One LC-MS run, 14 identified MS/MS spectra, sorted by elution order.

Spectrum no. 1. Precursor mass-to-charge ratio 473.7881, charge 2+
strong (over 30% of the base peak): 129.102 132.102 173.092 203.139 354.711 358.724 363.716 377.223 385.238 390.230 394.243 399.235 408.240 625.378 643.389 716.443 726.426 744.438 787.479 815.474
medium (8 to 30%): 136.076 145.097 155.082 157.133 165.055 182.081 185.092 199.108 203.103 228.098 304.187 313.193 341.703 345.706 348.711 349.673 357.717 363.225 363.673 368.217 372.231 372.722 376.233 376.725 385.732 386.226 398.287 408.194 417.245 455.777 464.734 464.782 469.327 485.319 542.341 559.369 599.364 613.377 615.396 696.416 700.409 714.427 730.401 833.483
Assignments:
- y1, 132.10
- y2, 203.14
- y3, 304.19
- b3, 398.29
- b4, 485.32
- b5, 542.34
- b6, 643.39
- b7, 744.44
- b7^2, 372.72
- b8, 815.47
- b8^2, 408.24
- b6-H2O, 625.38
- b6-H2O^2, 313.19
- b7-H2O, 726.43
- b7-H2O^2, 363.72
- b8-H2O^2, 399.24
- a6, 615.40
- a7, 716.44
- a8, 787.48
- prec-H2O^2, 464.78
- int. TA-CO, 145.10
- int. TA-H2O, 155.08
- int. TA, 173.09
- int. TT-H2O, 185.09
- int. TT, 203.10
Top hit: RKISGTTAL, probability 99%

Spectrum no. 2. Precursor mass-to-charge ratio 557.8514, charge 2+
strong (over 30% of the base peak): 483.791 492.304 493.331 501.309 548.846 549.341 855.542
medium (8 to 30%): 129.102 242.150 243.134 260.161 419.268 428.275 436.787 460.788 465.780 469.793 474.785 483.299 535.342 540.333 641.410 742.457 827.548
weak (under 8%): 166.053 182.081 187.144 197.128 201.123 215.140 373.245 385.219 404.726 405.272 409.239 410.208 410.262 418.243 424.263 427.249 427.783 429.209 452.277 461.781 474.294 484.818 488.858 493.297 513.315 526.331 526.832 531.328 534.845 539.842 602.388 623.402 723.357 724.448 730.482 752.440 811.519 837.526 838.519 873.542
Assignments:
- y2, 260.16
- y3, 373.25
- y4, 474.29
- y5, 602.39
- y6, 730.48
- y8^2, 493.33
- b3, 385.22
- b4, 513.32
- b5, 641.41
- b6, 742.46
- b7, 855.54
- b7^2, 428.28
- b8^2, 492.30
- y2-H2O, 242.15
- y2-NH3, 243.13
- y8-NH3^2, 484.82
- b5-H2O, 623.40
- b6-H2O, 724.45
- b7-H2O, 837.53
- b7-NH3, 838.52
- b7-H2O^2, 419.27
- b8-H2O^2, 483.30
- b8-NH3^2, 483.79
- a2, 201.12
- a7, 827.55
- prec-H2O^2, 548.85
- prec-NH3^2, 549.34
- int. TL-CO, 187.14
- int. TL-H2O, 197.13
- int. TL, 215.14
Top hit: EVRKKTLQL, probability 99%
Protein match: Coatomer subunit beta (COPB1, P53618)

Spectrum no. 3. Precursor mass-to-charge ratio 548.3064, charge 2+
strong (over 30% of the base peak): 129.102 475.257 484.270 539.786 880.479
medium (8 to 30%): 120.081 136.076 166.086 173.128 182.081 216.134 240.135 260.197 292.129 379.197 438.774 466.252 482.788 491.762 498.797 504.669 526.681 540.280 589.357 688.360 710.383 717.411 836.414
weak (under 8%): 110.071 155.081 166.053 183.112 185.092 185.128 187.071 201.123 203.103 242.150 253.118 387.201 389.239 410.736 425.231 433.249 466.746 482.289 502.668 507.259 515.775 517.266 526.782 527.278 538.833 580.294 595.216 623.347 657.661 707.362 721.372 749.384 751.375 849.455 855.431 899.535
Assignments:
- y2, 260.20
- y3, 389.24
- y5, 589.36
- y6, 717.41
- y7, 880.48
- b2, 216.13
- b3, 379.20
- b4, 507.26
- b7, 836.41
- prec-NH3^2, 539.79
- imm Y, 136.08
Top hit: SKYQTVEKL, probability 99%
Protein match: Probable ATP-dependent RNA helicase DDX47 (DDX47, Q9H0S4)

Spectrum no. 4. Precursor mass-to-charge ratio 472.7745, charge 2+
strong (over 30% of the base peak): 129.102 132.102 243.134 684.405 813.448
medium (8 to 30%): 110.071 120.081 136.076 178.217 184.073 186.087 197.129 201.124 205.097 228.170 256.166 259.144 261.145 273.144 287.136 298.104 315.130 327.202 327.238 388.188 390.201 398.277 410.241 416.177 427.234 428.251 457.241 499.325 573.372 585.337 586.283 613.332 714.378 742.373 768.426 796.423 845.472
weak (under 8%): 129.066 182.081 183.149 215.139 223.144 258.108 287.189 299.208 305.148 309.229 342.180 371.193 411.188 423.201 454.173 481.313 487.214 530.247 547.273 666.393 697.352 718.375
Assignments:
- y1, 132.10
- y2, 261.15
- y5, 547.27
- y8, 845.47
- b2, 228.17
- b3, 327.24
- b4, 398.28
- b5, 499.33
- b7, 684.41
- b8, 813.45
- y2-H2O, 243.13
- y3-H2O, 371.19
- y5-NH3, 530.25
- b3-H2O, 309.23
- b5-H2O, 481.31
- b7-H2O, 666.39
- b8-NH3, 796.42
- int. TGQ, 287.14
- int. KVA, 299.21
- int. GQE, 315.13
- int. TGQE, 416.18
Top hit: VKVATGQEL, probability 99%
Protein match: Calcium uptake protein 2, mitochondrial (MICU2, Q8IYU8)

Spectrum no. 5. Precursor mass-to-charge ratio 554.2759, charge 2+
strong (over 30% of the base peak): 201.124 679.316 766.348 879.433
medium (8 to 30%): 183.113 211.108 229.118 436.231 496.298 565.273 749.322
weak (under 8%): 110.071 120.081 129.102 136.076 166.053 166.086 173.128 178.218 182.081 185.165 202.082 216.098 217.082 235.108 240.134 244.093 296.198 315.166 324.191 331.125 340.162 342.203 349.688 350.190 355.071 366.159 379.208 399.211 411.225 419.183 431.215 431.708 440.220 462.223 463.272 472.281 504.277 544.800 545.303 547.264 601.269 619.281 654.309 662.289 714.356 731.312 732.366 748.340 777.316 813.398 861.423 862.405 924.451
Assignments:
- y1, 166.09
- y3, 379.21
- y4, 436.23
- y5, 565.27
- y6, 679.32
- y6^2, 340.16
- y7, 766.35
- y8, 879.43
- y8^2, 440.22
- b2, 229.12
- b3, 342.20
- y5-H2O, 547.26
- y6-NH3, 662.29
- y7-H2O, 748.34
- y7-NH3, 749.32
- y8-H2O, 861.42
- y8-NH3, 862.41
- y8-H2O^2, 431.22
- y8-NH3^2, 431.71
- b2-H2O, 211.11
- b3-H2O, 324.19
- b4-H2O, 411.23
- b6-H2O, 654.31
- b9-H2O, 924.45
- a2, 201.12
- int. SN, 202.08
- int. NE-CO, 216.10
- int. NE, 244.09
- int. ISN, 315.17
- int. SNE, 331.13
- imm F, 120.08
Top hit: EVISNEGGRF, probability 99%
Protein match: Inactive tyrosine-protein kinase PEAK1 (PEAK1, Q9H792)

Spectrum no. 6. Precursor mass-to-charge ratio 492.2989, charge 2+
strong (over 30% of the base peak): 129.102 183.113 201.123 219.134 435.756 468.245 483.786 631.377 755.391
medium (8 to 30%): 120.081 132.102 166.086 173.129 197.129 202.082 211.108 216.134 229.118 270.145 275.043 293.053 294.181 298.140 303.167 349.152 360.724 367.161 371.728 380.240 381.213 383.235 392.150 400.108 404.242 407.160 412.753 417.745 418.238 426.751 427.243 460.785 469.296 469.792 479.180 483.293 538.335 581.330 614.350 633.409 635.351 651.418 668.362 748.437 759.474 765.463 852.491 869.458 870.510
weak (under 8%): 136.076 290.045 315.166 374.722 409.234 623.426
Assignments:
- y1, 132.10
- y2, 219.13
- y6, 631.38
- y7, 759.47
- y7^2, 380.24
- b5, 538.34
- b6, 651.42
- b7, 765.46
- b7^2, 383.24
- b8, 852.49
- b8^2, 426.75
- y2-H2O, 201.12
- y3-H2O, 315.17
- y6-NH3, 614.35
- y7-NH3^2, 371.73
- b6-H2O, 633.41
- b7-NH3, 748.44
- b7-NH3^2, 374.72
- b8-H2O^2, 417.75
- b8-NH3^2, 418.24
- a2, 197.13
- a6, 623.43
- prec-H2O^2, 483.29
- prec-NH3^2, 483.79
Top hit: (-17.03)-QIKGKINSI, probability 99%
Protein match: Adenylyl cyclase-associated protein 1 (CAP1, Q01518)
Probably mixed in: EVSSISSKF (2+), giving y1 166.09, b2 229.12, y2 294.18, y3 381.21, y4 468.25, y5 581.33, y6 668.36, y7 755.39

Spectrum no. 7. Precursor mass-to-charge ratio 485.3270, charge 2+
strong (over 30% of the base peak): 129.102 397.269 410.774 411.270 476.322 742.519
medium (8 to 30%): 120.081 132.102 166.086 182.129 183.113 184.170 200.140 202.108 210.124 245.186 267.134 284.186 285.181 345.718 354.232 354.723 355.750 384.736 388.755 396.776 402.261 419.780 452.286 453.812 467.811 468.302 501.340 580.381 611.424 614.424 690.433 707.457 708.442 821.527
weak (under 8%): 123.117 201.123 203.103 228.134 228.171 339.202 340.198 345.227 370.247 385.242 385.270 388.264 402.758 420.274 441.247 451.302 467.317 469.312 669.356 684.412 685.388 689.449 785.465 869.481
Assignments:
- y1, 132.10
- y2, 245.19
- y4, 501.34
- y5, 614.42
- y6, 742.52
- b2, 228.13
- b4, 469.31
- b7^2, 419.78
- b2-H2O, 210.12
- b3-NH3, 339.20
- b4-H2O, 451.30
- b4-NH3, 452.29
- b5-NH3, 580.38
- b6-H2O, 707.46
- b6-NH3, 708.44
- b6-H2O^2, 354.23
- b6-NH3^2, 354.72
- b7-NH3, 821.53
- b7-H2O^2, 410.77
- b7-NH3^2, 411.27
- a2, 200.14
- prec-H2O^2, 476.32
- int. VK, 228.17
- int. IKQ, 370.25
Top hit: QVKIKQLL, probability 99%
Protein match: Fibrinogen-like protein 1 (FGL1, Q08830)

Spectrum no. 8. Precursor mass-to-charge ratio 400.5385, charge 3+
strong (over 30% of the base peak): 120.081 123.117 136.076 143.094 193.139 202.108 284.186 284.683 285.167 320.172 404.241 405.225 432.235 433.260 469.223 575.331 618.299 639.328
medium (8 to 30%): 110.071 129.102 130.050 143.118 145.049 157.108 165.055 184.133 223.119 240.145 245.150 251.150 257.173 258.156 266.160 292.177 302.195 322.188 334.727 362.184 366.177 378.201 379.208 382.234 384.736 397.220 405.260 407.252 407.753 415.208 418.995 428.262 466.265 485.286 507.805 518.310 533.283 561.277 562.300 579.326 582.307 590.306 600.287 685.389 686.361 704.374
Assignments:
- y2, 322.19
- y3, 469.22
- y4, 582.31
- y5, 639.33
- y5^2, 320.17
- b2, 285.17
- b3, 432.24
- b4, 561.28
- b5, 618.30
- y3-CH4SO, 405.23
- y4-CH4SO, 518.31
- y5-CH4SO, 575.33
- y6-CH4SO, 704.37
- b3-NH3, 415.21
- b5-H2O, 600.29
- a2, 257.17
- a3, 404.24
- a4, 533.28
- a5, 590.31
- prec-CH4SO^3, 379.21
- imm F, 120.08
Top hit: RQFEGLM(+15.99)RF, probability 99%
Protein match: Two pore channel protein 1 (TPCN1, Q9ULQ1)

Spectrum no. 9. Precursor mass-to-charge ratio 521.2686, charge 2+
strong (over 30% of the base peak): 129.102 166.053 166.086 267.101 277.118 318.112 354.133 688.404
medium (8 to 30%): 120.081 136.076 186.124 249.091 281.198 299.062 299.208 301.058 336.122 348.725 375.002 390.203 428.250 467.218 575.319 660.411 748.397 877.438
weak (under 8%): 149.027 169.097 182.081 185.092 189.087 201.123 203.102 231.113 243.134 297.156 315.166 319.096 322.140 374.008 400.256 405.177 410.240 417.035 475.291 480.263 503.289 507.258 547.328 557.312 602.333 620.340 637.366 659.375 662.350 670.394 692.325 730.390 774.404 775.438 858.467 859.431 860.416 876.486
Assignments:
- y1, 166.05
- y2, 267.10
- y3, 354.13
- y4, 467.22
- b2, 186.12
- b3, 299.21
- b4, 428.25
- b5, 575.32
- b6, 688.40
- b7, 775.44
- b8, 876.49
- y2-CH4SO, 203.10
- y2-H2O, 249.09
- y3-H2O, 336.12
- b2-NH3, 169.10
- b3-H2O, 281.20
- b4-H2O, 410.24
- b5-H2O, 557.31
- b6-H2O, 670.39
- b8-H2O, 858.47
- a4, 400.26
- a5, 547.33
- a6, 660.41
- int. ST, 189.09
- int. IS, 201.12
- int. IE, 243.13
- int. EF, 277.12
- int. IEF, 390.20
- int. IEFI, 503.29
- imm F, 120.08
Top hit: GKIEFISTM(+15.99), probability 99%
Protein match: Gamma-glutamyl hydrolase (GGH, Q92820)
Probably mixed in: GKYGTLQEF (2+), giving y1 166.09, b5 507.26, b6 620.34, b7 748.40, b8 877.44

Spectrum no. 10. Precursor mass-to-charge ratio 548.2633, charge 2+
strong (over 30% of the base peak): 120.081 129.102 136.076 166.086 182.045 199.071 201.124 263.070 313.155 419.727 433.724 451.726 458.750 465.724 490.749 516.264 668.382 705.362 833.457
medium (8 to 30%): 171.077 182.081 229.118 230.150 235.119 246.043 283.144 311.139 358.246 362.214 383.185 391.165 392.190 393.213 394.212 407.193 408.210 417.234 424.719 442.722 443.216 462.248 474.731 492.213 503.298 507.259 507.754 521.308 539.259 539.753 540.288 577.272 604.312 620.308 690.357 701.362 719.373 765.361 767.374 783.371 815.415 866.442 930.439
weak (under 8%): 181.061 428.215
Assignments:
- y1, 166.09
- y2, 313.16
- y4, 604.31
- y5, 705.36
- y6, 833.46
- y6^2, 417.23
- y7^2, 490.75
- b2, 263.07
- b3, 391.17
- b4, 492.21
- b5, 620.31
- b6, 783.37
- b6^2, 392.19
- b7, 930.44
- b7^2, 465.72
- y7-CH4SO^2, 458.75
- b2-CH4SO, 199.07
- b4-CH4SO, 428.22
- b6-CH4SO, 719.37
- b6-H2O, 765.36
- b6-H2O^2, 383.19
- b7-CH4SO, 866.44
- prec-CH4SO^2, 516.26
- prec-H2O^2, 539.26
- prec-NH3^2, 539.75
- int. KT, 230.15
- int. YF-CO, 283.14
- int. YF, 311.14
- int. KTK, 358.25
- int. TKY, 393.21
- int. KTKY, 521.31
- imm F, 120.08
- imm Y, 136.08
Top hit: DM(+15.99)KTKYFF, probability 99%
Protein match: Signal peptidase complex subunit 3 (SPCS3, P61009)

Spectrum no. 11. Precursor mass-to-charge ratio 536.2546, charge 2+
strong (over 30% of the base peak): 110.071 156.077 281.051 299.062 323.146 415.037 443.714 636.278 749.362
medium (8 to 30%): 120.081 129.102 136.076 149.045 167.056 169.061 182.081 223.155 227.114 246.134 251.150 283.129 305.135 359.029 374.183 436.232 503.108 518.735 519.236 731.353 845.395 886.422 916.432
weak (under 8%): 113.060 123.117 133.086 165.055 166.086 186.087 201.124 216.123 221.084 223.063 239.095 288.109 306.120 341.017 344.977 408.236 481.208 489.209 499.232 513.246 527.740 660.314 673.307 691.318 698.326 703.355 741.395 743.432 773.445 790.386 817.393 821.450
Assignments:
- y1, 156.08
- y2, 227.11
- y3, 374.18
- y4, 489.21
- y5, 636.28
- y6, 749.36
- y7, 886.42
- y7^2, 443.71
- b2, 186.09
- b3, 323.15
- b4, 436.23
- b6, 698.33
- b7, 845.40
- b8, 916.43
- y6-H2O, 731.35
- y8-NH3^2, 499.23
- b2-NH3, 169.06
- b3-H2O, 305.14
- b3-NH3, 306.12
- a4, 408.24
- prec-NH3^2, 527.74
- int. HL-CO, 223.16
- int. HL, 251.15
- int. FDFA, 481.21
- int. HLFD, 513.25
- imm H, 110.07
- imm F, 120.08
Top hit: GQHLFDFAH, probability 99%
Protein match: Galectin-4 (LGALS4, P56470)

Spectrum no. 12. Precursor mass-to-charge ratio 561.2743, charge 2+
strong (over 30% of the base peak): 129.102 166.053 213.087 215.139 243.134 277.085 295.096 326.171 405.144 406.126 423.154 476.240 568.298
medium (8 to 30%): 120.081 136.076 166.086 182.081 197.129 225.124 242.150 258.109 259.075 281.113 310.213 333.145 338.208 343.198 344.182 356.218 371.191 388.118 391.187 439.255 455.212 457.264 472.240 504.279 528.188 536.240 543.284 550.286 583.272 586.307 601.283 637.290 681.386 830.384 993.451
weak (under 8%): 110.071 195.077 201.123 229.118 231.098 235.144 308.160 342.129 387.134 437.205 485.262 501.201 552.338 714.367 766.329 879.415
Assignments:
- y1, 166.05
- y2, 295.10
- y3, 423.15
- y4, 536.24
- y5, 637.29
- y6, 766.33
- y7, 879.42
- b2, 243.13
- b3, 356.22
- b4, 485.26
- b5, 586.31
- y2-CH4SO, 231.10
- y2-H2O, 277.09
- y3-H2O, 405.14
- y3-NH3, 406.13
- y4-CH4SO, 472.24
- b2-H2O, 225.12
- b3-H2O, 338.21
- b5-H2O, 568.30
- b6-H2O, 681.39
- a2, 215.14
- a4, 457.26
- int. IQ, 242.15
- int. QE, 258.11
- int. IET-H2O, 326.17
- int. TIQ, 343.20
- int. IET, 344.18
- int. IQE, 371.19
Top hit: ELIETIQEM(+15.99), probability 99%
Protein match: Uncharacterized protein C20orf96 (C20orf96, Q9NUD7)

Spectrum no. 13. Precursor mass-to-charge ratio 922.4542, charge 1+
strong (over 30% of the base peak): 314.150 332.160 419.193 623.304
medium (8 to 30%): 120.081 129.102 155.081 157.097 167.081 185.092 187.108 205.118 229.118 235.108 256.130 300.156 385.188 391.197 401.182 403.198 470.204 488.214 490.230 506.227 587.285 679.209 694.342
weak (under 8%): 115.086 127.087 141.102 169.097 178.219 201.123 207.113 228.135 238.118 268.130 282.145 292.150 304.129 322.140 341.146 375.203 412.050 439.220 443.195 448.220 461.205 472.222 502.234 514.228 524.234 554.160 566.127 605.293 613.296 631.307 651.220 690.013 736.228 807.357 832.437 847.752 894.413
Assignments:
- y2, 205.12
- y3, 292.15
- y4, 439.22
- y6, 623.30
- y7, 694.34
- b2, 229.12
- b3, 300.16
- b6, 631.31
- y2-H2O, 187.11
- y6-H2O, 605.29
- b6-H2O, 613.30
- a2, 201.12
- int. APS-H2O, 238.12
- int. APS, 256.13
- int. SFS-H2O, 304.13
- int. PSF-H2O, 314.15
- int. SFS, 322.14
- int. PSF, 332.16
- int. APSF, 403.20
- int. PSFS, 419.19
- int. PSFSS, 506.23
- imm F, 120.08
Top hit: EVAPSFSSV, probability 98%
Protein match: Myosin light chain kinase, smooth muscle (MYLK, Q15746)

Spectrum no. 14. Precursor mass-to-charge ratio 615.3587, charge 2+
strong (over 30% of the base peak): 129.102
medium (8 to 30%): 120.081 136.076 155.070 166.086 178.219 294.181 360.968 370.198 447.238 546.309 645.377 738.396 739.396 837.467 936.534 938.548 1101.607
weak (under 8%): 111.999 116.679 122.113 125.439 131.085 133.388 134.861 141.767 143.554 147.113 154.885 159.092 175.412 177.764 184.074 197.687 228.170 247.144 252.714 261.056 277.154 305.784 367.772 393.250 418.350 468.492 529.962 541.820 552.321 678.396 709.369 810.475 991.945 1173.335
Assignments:
- y1, 166.09
- y2, 294.18
- y3, 393.25
- y5, 678.40
- y7, 938.55
- y8, 1101.61
- b4, 552.32
- b5, 738.40
- b6, 837.47
- b7, 936.53
- y2-NH3, 277.15
- int. FLW, 447.24
- int. FLWV, 546.31
- imm F, 120.08
- imm Y, 136.08
- imm W, 159.09
Top hit: KYFLWVVKF, probability 99%
Protein match: Growth factor receptor-bound protein 2 (GRB2, P62993)

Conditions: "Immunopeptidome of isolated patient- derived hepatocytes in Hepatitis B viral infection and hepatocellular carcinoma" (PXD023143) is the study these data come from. The origin of the sample is Homo sapiens. Experimental condition: extract: HLA-I bound peptides (immunoprecipitation). No protease was used to prepare these peptides. The spectra come from Orbitrap Fusion Lumos, and fragmentation was by HCD.